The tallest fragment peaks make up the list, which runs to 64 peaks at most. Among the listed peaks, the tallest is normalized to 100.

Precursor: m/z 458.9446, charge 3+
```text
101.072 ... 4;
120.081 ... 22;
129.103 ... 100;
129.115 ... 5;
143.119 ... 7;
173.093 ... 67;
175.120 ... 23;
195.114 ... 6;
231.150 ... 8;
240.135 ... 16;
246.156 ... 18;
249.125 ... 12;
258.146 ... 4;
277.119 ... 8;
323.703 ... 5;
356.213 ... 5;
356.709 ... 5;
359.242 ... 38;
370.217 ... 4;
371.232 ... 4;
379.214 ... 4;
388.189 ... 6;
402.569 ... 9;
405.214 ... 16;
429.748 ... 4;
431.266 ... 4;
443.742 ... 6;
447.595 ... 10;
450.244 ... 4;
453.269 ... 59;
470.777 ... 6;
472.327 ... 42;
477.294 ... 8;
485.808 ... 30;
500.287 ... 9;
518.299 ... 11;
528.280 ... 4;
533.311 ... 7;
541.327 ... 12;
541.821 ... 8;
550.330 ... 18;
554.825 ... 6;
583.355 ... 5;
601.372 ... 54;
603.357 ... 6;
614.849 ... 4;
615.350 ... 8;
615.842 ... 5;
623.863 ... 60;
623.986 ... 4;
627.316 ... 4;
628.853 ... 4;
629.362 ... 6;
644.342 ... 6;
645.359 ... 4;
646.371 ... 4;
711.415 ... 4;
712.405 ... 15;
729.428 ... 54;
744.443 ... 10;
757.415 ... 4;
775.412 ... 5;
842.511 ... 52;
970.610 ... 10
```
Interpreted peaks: 175.120 y1+ +R | 246.156 y2+ +A | 359.242 y3+ +I | 472.327 y4+ +I | 601.372 y5+ +E | 729.428 y6+ +Q | 842.511 y7+ +L | 970.610 y8+ +K | 485.808 y8++ | 550.330 y9++ +E | 623.863 y10++ +F | 405.214 b3+ +KFE | 533.311 b4+ +K | 323.703 b5++ +L | 583.355 y5-H2O+ | 711.415 y6-H2O+ | 712.405 y6-NH3+ | 356.213 y6-H2O++ | 356.709 y6-NH3++ | 477.294 y8-NH3++ | 541.327 y9-H2O++ | 541.821 y9-NH3++ | 615.350 y10-NH3++ | 388.189 b3-NH3+ | 629.362 b5-NH3+ | 379.214 b6-NH3++ | 443.742 b7-NH3++ | 500.287 b8-NH3++ | 453.269 prec-NH3+++ | 240.135 internal EK-H2O | 249.125 internal FE-CO | 258.146 internal EK | 277.119 internal FE | 371.232 internal EKL | 518.299 internal FEKL | 101.072 immonium Q | 120.081 immonium F | 129.115 immonium R
ID: KFEKLQEIIAR (99%)
Monoisotopic mass: 1373.8031 Da
Error: +6.5 ppm
Explained intensity: 69%
Protein: NADH-quinone oxidoreductase subunit E (SAMN02745219_02956, A0A1M6KRI9)

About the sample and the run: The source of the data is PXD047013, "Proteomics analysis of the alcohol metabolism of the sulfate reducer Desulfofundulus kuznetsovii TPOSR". Species of origin: Desulfofundulus sp. TPOSR. The protein sample was treated with trypsin for digestion. Instrument = Orbitrap Exploris 480; fragmentation = HCD.